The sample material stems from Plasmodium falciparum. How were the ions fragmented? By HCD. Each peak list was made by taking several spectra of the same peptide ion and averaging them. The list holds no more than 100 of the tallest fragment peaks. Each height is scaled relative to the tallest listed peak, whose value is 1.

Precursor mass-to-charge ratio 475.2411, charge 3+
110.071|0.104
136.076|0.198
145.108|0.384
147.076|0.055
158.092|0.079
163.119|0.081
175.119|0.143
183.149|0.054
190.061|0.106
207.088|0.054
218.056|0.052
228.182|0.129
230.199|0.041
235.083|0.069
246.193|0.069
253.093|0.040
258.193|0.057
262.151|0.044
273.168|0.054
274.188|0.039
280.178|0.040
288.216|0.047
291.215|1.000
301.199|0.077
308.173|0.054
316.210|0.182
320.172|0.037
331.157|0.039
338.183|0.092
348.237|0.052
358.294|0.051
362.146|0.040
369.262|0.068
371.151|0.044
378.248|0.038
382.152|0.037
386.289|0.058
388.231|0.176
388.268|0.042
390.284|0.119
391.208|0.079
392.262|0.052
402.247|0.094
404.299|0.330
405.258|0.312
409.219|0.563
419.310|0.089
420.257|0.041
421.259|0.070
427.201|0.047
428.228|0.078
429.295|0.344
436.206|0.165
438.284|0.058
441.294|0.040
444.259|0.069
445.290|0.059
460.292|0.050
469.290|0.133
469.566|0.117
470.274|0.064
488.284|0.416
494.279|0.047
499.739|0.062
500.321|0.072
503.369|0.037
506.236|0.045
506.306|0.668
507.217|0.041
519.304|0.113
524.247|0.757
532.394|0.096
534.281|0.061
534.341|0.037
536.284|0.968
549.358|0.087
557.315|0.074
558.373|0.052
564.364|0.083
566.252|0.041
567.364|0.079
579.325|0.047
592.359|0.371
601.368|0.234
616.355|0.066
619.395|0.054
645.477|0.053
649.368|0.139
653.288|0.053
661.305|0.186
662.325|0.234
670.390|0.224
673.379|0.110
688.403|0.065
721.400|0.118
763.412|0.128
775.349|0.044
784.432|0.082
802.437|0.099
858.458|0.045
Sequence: (itraq4)-YLDLNHDFSR
ID confidence: 99%
Runners-up: nothing close
Theoretical neutral mass: 1422.7014 Da
Peak assignments: [(110.071, "immonium H"), (136.076, "immonium Y"), (145.108, "intact tag"), (158.092, "y1-NH3+"), (175.119, "y1+"), (262.151, "y2+"), (280.178, "a1+"), (308.173, "b1+"), (331.157, "y5++"), (391.208, "y3-H2O+"), (409.219, "y3+"), (421.259, "b2+"), (436.206, "y7-NH3++"), (469.566, "prec-NH3+++"), (499.739, "b7-NH3++"), (506.236, "y4-H2O+"), (507.217, "y4-NH3+"), (524.247, "y4+"), (536.284, "b3+"), (649.368, "b4+"), (661.305, "y5+"), (763.412, "b5+"), (775.349, "y6+")]